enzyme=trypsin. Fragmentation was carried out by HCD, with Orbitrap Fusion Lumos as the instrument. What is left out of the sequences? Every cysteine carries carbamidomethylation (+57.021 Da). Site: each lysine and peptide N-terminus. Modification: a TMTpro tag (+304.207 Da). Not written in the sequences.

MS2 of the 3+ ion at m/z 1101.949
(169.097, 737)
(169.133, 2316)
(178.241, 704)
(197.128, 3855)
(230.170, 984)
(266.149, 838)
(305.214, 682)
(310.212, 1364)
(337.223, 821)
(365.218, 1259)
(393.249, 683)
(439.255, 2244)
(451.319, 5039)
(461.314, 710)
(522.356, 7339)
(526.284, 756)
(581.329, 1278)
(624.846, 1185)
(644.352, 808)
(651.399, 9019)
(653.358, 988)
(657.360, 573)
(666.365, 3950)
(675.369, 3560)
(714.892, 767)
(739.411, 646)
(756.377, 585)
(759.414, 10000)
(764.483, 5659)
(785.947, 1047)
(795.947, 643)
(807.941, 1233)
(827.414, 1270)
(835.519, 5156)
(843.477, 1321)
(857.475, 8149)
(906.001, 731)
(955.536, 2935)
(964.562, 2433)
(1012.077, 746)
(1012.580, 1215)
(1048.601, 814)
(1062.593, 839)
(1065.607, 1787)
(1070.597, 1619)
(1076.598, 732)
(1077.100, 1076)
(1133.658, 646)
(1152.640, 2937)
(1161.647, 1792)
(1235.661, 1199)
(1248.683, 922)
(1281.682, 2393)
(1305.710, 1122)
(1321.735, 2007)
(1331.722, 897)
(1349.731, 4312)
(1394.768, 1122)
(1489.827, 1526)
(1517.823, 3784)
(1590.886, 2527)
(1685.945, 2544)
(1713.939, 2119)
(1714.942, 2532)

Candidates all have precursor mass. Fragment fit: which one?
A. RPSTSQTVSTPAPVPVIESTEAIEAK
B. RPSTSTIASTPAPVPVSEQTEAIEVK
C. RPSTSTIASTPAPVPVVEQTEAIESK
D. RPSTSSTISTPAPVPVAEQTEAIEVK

Best fit: A
Ion matches (b and y): 29 for A, 2 for B, 2 for C and 2 for D.

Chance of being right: 99%
Explained peaks: 169.097 -> internal PA; 169.133 -> internal PV-CO; 197.128 -> internal PV; 266.149 -> internal PAP; 305.214 -> whole tag; 310.212 -> internal PVI; 365.218 -> b4-NH3++; 393.249 -> internal PVPV; 439.255 -> internal PVIE; 451.319 -> y1; 461.314 -> b1; 522.356 -> y2; 526.284 -> internal PVIES; 581.329 -> b8++; 624.846 -> b9++; 651.399 -> y3; 666.365 -> b10-H2O++; 675.369 -> b10++; 714.892 -> b11-H2O++; 759.414 -> b12++; 764.483 -> y4; 795.947 -> y12++; 807.941 -> b13++; 835.519 -> y5; 857.475 -> b14++; 906.001 -> b15++; 955.536 -> b16++; 964.562 -> y6; 1012.077 -> b17++; 1012.580 -> b17++ M+1; 1062.593 -> b7; 1065.607 -> y7; 1076.598 -> b18++; 1077.100 -> b18++ M+1; 1133.658 -> a8; 1152.640 -> y8; 1161.647 -> b8; 1248.683 -> b9; 1281.682 -> y9; 1321.735 -> a10; 1331.722 -> b10-H2O; 1349.731 -> b10; 1394.768 -> y10; 1489.827 -> a12; 1517.823 -> b12; 1590.886 -> y12; 1685.945 -> a14; 1713.939 -> b14; 1714.942 -> b14 M+1